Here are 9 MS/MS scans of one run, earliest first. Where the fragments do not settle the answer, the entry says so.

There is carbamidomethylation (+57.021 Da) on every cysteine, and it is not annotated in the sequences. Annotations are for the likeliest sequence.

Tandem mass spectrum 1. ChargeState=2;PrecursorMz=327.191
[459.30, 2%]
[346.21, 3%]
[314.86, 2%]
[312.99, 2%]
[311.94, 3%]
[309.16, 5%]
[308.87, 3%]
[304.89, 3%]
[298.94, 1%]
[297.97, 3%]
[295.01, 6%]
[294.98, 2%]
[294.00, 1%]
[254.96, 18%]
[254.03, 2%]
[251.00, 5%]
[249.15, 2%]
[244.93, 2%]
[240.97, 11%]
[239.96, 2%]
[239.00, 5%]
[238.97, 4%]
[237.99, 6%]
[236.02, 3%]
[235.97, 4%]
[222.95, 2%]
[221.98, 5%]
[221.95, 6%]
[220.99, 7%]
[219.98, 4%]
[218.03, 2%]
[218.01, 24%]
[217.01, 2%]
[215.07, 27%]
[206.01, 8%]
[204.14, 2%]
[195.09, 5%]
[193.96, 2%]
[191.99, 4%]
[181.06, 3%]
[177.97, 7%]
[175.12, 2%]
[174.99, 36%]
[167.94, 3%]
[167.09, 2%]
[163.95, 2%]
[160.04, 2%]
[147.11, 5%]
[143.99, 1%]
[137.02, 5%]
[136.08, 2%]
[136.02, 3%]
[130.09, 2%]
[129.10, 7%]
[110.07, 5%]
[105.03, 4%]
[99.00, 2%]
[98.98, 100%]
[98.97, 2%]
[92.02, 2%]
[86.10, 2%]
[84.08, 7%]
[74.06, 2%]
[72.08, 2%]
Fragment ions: y1 (147.11) | y2 (204.14) | y4 (346.21) | y5 (459.30) | b2 (195.09) | y1-H2O (129.10) | y1-NH3 (130.09) | a2 (167.09) | K-NH3 immonium (84.08) | L/I immonium (86.10) | H immonium (110.07)
Sequence: GHIAAGK, 25%

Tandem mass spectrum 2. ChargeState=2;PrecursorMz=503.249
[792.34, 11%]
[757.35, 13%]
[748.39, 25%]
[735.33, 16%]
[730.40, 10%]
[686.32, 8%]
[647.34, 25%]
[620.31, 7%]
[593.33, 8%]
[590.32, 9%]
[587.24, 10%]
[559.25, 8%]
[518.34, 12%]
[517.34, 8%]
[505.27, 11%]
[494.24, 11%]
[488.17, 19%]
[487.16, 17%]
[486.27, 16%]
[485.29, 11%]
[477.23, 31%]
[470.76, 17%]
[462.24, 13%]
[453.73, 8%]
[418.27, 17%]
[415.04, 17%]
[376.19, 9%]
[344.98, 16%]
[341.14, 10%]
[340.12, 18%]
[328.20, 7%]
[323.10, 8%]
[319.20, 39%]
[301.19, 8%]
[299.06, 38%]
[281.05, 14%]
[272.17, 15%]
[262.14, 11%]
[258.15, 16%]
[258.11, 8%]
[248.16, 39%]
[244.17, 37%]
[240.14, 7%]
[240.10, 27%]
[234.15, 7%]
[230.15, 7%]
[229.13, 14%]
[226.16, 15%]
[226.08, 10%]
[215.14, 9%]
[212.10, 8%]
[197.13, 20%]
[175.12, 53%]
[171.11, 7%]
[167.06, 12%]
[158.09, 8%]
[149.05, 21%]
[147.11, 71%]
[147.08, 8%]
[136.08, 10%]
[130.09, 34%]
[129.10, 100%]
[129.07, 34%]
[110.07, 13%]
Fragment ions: y1 (147.11) | y2 (262.14) | y3 (376.19) | y4 (477.23) | y5 (590.32) | y6 (647.34) | y7 (748.39) | b2 (258.11) | y1-H2O (129.10) | y1-NH3 (130.09) | b2-H2O (240.10) | prec-H2O^2 (494.24)
Sequence: EQTGLTNDK, 98%
Elemental formula: C40H68N12O18 | Theoretical neutral mass: 1004.4775 Da | Order taken from the database: E1-Q2

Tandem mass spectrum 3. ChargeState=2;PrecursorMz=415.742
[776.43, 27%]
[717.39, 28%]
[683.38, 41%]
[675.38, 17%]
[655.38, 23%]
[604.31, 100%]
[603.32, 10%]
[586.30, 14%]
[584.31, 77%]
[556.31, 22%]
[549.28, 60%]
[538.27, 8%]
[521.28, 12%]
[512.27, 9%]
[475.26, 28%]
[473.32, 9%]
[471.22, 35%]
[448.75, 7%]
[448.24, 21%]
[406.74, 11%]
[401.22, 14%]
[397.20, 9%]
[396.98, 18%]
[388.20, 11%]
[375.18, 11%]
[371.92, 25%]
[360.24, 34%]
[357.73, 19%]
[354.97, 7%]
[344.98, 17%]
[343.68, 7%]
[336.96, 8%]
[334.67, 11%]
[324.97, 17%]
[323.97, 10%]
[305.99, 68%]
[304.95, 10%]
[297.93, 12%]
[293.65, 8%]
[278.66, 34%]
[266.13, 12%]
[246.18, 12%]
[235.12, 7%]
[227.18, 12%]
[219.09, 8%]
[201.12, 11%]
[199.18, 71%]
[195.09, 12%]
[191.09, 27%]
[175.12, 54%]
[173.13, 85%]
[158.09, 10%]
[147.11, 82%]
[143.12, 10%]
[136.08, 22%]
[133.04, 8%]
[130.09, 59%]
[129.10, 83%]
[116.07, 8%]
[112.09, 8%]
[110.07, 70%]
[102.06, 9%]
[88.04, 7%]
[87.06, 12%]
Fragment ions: no assignments
Sequence: unknown

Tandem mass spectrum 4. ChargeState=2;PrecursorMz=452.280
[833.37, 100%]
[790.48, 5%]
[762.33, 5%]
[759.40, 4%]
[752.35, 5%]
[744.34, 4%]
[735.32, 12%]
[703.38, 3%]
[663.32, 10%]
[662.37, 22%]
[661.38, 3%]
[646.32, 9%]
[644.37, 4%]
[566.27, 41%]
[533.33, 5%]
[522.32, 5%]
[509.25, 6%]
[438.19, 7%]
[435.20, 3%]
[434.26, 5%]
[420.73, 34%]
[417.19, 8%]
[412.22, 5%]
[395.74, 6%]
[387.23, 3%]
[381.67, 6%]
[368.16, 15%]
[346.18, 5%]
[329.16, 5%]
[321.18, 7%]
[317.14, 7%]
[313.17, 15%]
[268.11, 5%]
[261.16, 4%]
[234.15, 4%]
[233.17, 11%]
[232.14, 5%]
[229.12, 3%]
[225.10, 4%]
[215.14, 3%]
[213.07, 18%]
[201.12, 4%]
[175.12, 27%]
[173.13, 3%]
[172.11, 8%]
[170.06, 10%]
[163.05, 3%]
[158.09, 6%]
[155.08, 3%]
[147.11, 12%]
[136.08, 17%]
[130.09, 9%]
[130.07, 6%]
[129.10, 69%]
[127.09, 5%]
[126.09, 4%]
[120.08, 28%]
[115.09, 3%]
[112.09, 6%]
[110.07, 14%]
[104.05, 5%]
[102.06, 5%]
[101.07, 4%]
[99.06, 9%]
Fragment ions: y1 (147.11) | y2 (234.15) | y3 (321.18) | y4 (434.26) | y5 (533.33) | y6 (662.37) | y7^2 (395.74) | y1-H2O (129.10) | y1-NH3 (130.09) | y6-H2O (644.37) | y7-NH3^2 (387.23) | E immonium (102.06)
Sequence: LKEVLSSK, 90%
Elemental formula: C40H74N10O13 | Theoretical neutral mass: 902.5437 Da | Order taken from the database: none

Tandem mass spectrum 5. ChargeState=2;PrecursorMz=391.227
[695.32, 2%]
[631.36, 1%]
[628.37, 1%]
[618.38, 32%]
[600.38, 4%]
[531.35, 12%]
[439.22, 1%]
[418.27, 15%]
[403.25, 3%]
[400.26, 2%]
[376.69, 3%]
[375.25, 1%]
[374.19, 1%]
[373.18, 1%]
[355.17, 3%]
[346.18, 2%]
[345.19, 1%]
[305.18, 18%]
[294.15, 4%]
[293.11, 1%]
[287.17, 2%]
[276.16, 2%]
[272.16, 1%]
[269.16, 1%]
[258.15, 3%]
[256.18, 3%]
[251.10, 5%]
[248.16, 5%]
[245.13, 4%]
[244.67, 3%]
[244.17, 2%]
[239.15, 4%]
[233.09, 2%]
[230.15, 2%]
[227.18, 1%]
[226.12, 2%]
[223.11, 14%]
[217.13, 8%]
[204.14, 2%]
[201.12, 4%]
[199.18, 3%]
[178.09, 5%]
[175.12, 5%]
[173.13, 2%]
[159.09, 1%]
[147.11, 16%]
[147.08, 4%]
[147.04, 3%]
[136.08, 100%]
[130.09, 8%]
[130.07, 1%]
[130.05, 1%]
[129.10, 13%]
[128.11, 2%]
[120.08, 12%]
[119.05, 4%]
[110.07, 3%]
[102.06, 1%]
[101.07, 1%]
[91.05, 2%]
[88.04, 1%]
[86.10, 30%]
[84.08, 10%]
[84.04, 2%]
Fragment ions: y1 (147.11) | y2 (248.16) | y3 (305.18) | y4 (418.27) | y5 (531.35) | y6 (618.38) | b2 (251.10) | y1-H2O (129.10) | y1-NH3 (130.09) | y2-H2O (230.15) | y3-H2O (287.17) | y4-H2O (400.26) | y4-NH3^2 (201.12) | y6-H2O (600.38) | b2-H2O (233.09) | b3-H2O (346.18) | a2 (223.11) | internal LL-CO (199.18) | internal LL (227.18) | internal LGT (272.16) | K-NH3 immonium (84.08) | L/I immonium (86.10) | Y immonium (136.08)
Sequence: YSLLGTK, 95%
Elemental formula: C36H60N8O11 | Theoretical neutral mass: 780.4382 Da | Order taken from the database: none

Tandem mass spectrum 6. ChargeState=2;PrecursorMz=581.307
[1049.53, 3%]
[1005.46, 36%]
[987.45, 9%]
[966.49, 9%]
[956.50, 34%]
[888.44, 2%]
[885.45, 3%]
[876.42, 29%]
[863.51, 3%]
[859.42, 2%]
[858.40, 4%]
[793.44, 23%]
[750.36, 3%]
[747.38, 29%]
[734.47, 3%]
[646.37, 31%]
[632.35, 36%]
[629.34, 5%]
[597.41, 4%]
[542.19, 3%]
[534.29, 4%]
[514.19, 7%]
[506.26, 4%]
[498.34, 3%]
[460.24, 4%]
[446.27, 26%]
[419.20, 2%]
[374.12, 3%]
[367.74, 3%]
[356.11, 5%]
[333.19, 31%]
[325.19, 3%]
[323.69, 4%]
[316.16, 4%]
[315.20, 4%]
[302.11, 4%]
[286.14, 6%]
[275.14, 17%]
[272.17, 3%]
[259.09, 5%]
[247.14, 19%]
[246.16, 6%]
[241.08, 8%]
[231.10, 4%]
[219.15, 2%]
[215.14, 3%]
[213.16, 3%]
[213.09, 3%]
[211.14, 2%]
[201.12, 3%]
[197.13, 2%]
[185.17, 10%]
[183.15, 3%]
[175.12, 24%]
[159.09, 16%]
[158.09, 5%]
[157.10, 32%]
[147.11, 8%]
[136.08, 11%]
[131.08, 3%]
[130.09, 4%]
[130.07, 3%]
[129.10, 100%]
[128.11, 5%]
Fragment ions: no assignments
Sequence: unknown
Several fragments fit a peptide of similar m/z: GVEEDWLSAR/2 at m/z 581.28, with b2 (157.10) | y1 (175.12) | y2 (246.16) | b3 (286.14) | y3 (333.19) | y4 (446.27) | y5 (632.35) | y6 (747.38) | y7 (876.42) | y8 (1005.46)

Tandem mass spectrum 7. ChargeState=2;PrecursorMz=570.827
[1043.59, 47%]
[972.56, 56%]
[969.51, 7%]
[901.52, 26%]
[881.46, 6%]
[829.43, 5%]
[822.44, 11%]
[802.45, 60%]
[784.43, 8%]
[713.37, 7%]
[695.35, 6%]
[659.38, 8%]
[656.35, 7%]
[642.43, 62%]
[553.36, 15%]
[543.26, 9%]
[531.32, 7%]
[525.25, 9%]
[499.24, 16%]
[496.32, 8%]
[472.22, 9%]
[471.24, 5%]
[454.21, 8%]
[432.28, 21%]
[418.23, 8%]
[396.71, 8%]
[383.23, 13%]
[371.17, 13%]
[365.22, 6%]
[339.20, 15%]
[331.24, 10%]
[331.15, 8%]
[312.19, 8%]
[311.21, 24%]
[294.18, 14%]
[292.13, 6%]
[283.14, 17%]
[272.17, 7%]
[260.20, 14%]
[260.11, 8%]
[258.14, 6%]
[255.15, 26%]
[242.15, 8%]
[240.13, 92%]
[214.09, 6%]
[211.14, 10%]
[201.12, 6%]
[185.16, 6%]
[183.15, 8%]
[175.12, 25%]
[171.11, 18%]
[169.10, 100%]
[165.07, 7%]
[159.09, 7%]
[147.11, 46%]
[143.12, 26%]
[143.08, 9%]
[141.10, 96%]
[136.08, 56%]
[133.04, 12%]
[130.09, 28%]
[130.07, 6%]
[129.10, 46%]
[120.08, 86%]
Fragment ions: no assignments
Sequence: none found

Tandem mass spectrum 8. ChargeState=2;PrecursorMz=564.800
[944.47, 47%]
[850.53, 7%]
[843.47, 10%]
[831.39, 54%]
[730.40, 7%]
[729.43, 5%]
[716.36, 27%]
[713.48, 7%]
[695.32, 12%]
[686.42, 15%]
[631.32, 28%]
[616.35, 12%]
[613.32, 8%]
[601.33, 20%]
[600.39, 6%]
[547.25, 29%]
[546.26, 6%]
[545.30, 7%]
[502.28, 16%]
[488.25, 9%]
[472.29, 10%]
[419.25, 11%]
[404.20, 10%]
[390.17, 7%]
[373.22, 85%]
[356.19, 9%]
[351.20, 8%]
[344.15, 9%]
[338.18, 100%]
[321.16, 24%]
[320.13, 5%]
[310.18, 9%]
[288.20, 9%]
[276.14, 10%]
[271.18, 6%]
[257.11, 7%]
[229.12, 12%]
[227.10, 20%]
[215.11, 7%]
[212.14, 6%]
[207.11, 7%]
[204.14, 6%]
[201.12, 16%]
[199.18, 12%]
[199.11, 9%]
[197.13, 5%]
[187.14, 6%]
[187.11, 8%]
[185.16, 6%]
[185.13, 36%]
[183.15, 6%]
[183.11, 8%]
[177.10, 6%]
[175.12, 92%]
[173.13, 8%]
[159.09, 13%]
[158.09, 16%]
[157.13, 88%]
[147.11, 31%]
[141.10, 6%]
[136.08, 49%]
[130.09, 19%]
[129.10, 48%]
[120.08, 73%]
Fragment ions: y1 (175.12) | y3 (373.22) | y4 (488.25) | y5 (601.33) | y6 (716.36) | y7 (831.39) | y8 (944.47) | b2 (185.13) | y1-NH3 (158.09) | y3-NH3 (356.19) | a2 (157.13) | internal IDD (344.15)
Sequence: AIIDDLDPTR, 99%
Elemental formula: C48H81N13O18 | Theoretical neutral mass: 1127.5823 Da | Order taken from the database: A1-I2, P8-T9

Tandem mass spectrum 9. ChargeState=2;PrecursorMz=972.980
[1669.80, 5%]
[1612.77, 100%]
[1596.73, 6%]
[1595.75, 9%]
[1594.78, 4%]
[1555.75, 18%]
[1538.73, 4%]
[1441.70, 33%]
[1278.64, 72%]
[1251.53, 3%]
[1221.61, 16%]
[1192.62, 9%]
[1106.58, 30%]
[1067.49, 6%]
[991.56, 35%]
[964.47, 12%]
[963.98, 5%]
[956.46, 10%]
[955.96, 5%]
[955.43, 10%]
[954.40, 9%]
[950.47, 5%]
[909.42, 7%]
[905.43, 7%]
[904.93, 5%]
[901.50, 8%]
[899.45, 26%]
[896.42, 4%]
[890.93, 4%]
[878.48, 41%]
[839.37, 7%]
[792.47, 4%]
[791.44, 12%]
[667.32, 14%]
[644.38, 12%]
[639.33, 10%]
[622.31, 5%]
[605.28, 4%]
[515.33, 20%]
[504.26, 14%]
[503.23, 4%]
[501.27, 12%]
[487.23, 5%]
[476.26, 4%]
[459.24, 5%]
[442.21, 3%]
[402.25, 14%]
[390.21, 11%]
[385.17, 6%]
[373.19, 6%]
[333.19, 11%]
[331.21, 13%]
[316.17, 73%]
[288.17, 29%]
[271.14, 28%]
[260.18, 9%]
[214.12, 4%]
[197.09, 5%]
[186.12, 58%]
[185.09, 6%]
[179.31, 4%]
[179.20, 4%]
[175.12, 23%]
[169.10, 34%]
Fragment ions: no assignments
Sequence: no peptide assigned

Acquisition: Material from Bombyx mori was analysed. Cryo-milled whole animals lysed in LDS/DTT, short NuPAGE gel run, in-gel trypsin digestion, C18 StageTips; 50 cm C18 nanoLC, Orbitrap Exploris 480, positive mode, top-20 DDA; MaxQuant LFQ. Conditions of this sample: material: whole animal; time: pupa, day 3 post-pupation; stage: pupa. For digestion, trypsin was used. Instrument: Orbitrap Exploris 480 (fragmentation by HCD).